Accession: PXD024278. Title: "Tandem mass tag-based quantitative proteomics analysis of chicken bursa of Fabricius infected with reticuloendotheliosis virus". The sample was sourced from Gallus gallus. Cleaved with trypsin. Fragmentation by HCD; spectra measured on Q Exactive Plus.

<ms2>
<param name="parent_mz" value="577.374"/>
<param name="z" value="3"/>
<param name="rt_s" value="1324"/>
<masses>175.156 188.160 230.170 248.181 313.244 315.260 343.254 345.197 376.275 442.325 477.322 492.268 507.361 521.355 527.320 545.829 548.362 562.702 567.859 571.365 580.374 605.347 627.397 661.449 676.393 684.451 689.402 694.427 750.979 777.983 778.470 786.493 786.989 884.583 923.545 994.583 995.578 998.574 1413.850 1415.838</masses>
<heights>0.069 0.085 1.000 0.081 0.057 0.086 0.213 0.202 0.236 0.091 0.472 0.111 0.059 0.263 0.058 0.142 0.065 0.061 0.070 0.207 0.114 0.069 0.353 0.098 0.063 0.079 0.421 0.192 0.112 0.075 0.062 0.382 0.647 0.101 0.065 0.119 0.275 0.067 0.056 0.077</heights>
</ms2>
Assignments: tag ion = 230.170; y(2) = 477.322; y(4) = 689.402; b(7)^2 = 627.397; b(5)^2 = 521.355; y(1) = 376.275; b(1) = 343.254; b(3) = 571.365; y(8)^2 = 694.427; y(6)^2 = 580.374; b(2) = 442.325; a(1) = 315.260; b(4) = 684.451
First choice: [TMT6plex]-IVELK[TMT6plex]PDTK[TMT6plex]
Confidence in the match: 0.99
Modified residues: a TMT 6/10/11-plex tag on the N-terminus, a TMT 6/10/11-plex tag on K5 and a TMT 6/10/11-plex tag on K9
Monoisotopic mass: 1729.0958 Da
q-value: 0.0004
Organism: Gallus gallus